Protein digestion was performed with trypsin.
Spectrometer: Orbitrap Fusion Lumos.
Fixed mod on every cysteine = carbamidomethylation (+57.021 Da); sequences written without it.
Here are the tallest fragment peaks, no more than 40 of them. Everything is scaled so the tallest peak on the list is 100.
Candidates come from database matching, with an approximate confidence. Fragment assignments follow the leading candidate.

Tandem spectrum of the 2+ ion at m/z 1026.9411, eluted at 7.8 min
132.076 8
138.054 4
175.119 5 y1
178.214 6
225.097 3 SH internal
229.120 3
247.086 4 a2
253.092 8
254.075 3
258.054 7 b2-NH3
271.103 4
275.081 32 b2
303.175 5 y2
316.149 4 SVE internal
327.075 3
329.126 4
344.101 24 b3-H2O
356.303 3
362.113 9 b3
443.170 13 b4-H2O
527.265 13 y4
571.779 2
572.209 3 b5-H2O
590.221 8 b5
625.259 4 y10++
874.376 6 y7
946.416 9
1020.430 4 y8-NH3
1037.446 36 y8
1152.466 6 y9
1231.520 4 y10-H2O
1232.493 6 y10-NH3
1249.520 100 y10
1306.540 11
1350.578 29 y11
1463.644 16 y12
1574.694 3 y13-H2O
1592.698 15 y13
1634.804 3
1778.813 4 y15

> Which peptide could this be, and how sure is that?
NCSVELTPDYSMESHQR
Confidence: secure, 99%

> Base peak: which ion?
What appears at m/z 1249.520 is y10, namely the last 10 residues (PDYSMESHQR), charge 1+.

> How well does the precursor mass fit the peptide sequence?
Calculated m/z: 1026.9411; error: 0.0 ppm.

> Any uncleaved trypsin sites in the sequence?
It has none.